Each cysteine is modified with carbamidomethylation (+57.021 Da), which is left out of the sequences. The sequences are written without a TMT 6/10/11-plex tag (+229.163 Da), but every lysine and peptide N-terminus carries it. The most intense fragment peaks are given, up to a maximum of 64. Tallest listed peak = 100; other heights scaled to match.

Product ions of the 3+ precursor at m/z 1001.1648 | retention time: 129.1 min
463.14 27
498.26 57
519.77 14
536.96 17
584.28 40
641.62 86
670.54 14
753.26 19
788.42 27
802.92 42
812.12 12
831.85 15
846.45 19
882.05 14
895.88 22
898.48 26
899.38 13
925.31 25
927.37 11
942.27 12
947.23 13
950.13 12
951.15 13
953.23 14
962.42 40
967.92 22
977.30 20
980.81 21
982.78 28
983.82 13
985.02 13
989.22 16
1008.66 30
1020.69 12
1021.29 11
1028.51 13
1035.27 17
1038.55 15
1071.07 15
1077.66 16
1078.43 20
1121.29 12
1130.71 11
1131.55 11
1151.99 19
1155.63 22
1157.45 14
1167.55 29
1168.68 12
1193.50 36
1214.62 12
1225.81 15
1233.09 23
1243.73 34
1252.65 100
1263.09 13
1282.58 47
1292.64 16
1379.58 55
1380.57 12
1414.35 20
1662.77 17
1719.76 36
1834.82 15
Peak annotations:
* 498.26 = y4
* 1078.43 = y9
* 1193.50 = y10 +D
* 1292.64 = y11 +V
* 1379.58 = y12 +S
* 1662.77 = y15 +PSV
* 831.85 = y15++
* 1719.76 = y16 +G
* 1834.82 = y17 +N[Deamidated]
* 982.78 = y18++ +E
* 788.42 = b5
* 925.31 = b6 +H
* 463.14 = b6++
* 1038.55 = b7 +L
* 519.77 = b7++
* 1167.55 = b8 +E
* 584.28 = b8++
* 1282.58 = b9 +N[Deamidated]
* 641.62 = b9++
* 670.54 = b10++ +G
* 812.12 = b13++ +PSV
* 962.42 = b16++ +SVD
* 1151.99 = b19++ +YNT
* 1252.65 = b21++ +SD
* 1414.35 = b24++ +PLI
* 898.48 = y8-NH3
* 753.26 = b12-H2O++
* 802.92 = b13-H2O++
* 846.45 = b14-H2O++
* 895.88 = b15-H2O++
* 1243.73 = b21-H2O++
* 899.38 = y8-NH3 13C
* 1168.68 = b8 13C
* 1380.57 = y12 13C
Match: IQGMEHLEN[Deamidated]GPSVSVDYNTSDPLIR (98%)
Mods: deamidation on N9
Theoretical neutral mass: 3000.4702 Da
Precursor mass error: +0.8 ppm
Matched intensity: 69%
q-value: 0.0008
Source protein: Tensin-1 (TNS1, Q9HBL0)
Protein positions: 436-460
Taxon: Homo sapiens
Residues the ladder does not order: I1-E5, P11-V13, Y17-T19, S20-D21, P22-I24

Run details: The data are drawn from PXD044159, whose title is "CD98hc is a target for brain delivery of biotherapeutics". The analysed material came from Homo sapiens. Enzyme: trypsin. Instrument and fragmentation method: Orbitrap Fusion, CID. Fragments were measured at unit resolution, so match them within 0.5 m/z.